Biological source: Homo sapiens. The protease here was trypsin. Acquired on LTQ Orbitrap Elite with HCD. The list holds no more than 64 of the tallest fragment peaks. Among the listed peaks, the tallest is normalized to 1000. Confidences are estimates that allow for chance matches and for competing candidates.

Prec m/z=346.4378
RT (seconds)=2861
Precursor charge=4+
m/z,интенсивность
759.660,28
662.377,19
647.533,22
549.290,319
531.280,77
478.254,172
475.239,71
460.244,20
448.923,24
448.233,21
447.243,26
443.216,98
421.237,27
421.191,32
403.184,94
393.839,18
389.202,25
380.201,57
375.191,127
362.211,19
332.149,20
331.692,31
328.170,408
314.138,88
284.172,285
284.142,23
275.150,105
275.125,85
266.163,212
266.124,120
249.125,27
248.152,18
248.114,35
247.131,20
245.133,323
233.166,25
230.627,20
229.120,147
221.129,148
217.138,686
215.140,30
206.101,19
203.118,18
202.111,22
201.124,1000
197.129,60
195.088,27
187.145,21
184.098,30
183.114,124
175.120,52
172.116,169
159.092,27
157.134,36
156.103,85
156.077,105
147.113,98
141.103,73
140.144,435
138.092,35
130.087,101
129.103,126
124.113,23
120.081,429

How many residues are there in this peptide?
The peptide has 12 residues.

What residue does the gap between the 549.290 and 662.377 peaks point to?
Difference 113.087, in line with leucine or isoleucine (L/I) (residue mass 113.084).

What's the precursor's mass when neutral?
In daltons, 1381.722, from (m/z − 1.00728) × 4.

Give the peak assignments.
y1 +K 147.113 | y2 +H 284.172 | y4 +GH 478.254 | y5 +A 549.290 | y5++ 275.150 | y6 +L 662.377 | y6++ 331.692 | y7++ +D 389.202 | b2 +MI 245.133 | y1-H2O 129.103 | y1-NH3 130.087 | y2-H2O 266.163 | y4-H2O 460.244 | b3-H2O 328.170 | b4-H2O 475.239 | a2 217.138 | internal-IT-CO 187.145 | internal-GH 195.088 | internal-IT-H2O 197.129 | internal-ID-CO 201.124 | internal-IT 215.140 | internal-TF-CO 221.129 | internal-ID 229.120 | internal-HH-CO 247.131 | internal-TF 249.125 | internal-AGH 266.124 | internal-HH 275.125 | internal-GHH 332.149 | internal-ITF 362.211 | internal-AGHH 403.184 | immonium F 120.081

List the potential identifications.
1. MITFIDLAGHHK	0.99

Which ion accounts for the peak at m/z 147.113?
What appears at m/z 147.113 is y1, namely the last residue (K), charge 1+.